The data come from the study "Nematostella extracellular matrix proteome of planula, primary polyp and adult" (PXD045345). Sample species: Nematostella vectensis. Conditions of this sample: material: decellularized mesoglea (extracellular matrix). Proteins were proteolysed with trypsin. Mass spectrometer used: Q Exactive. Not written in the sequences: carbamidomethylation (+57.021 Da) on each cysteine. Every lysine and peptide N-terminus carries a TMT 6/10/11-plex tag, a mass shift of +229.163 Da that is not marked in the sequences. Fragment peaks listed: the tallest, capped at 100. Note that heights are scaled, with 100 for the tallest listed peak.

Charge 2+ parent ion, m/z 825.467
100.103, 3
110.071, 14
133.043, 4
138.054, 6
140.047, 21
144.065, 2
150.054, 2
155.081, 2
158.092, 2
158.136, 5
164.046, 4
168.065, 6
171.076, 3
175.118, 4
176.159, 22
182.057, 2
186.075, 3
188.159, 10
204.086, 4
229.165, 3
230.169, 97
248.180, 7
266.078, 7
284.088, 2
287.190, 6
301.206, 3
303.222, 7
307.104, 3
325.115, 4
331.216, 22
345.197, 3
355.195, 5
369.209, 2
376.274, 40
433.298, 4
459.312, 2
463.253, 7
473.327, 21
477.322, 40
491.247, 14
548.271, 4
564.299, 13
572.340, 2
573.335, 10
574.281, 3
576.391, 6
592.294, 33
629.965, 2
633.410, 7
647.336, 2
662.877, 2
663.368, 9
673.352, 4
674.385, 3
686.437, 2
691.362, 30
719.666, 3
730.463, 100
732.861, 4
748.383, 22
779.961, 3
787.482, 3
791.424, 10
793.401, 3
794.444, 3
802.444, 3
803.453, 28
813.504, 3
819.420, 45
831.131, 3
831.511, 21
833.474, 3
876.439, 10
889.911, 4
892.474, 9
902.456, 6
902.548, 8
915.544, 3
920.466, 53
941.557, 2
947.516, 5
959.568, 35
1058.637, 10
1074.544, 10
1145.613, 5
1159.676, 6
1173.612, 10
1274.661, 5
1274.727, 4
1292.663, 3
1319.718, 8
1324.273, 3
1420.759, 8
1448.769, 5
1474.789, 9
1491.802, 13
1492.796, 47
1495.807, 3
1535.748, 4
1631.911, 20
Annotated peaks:
133.04: imm C(cam)
155.08: internal PG
230.17: cleaved tag
303.22: a1
331.22: b1
355.20: internal TPGV
376.27: y1
459.31: y2-H2O
463.25: a2
477.32: y2
491.25: b2
564.30: a3
574.28: b3-H2O
576.39: y3
592.29: b3
633.41: y4
663.37: a4
673.35: b4-H2O
691.36: b4
730.46: y5
748.38: b5
791.42: a6
813.50: y6-H2O
819.42: b6
831.51: y6
892.47: a7
902.46: b7-H2O
902.55: y7
920.47: b7
941.56: y8-H2O
959.57: y8
1058.64: y9
1074.54: b9
1145.61: a10
1159.68: y10
1173.61: b10
1274.66: b11
1319.72: y11
Proposed sequence: TCTVGATPGVTK
Certainty: 99%
Alternative assignments: n/a
Modifications: only the fixed ones; Formula: C65[13C]8H126N16[15N]2O22S; Theoretical neutral mass: 1648.9224 Da; Bonds covered: 11 of 11; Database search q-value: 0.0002; Order taken from the database: none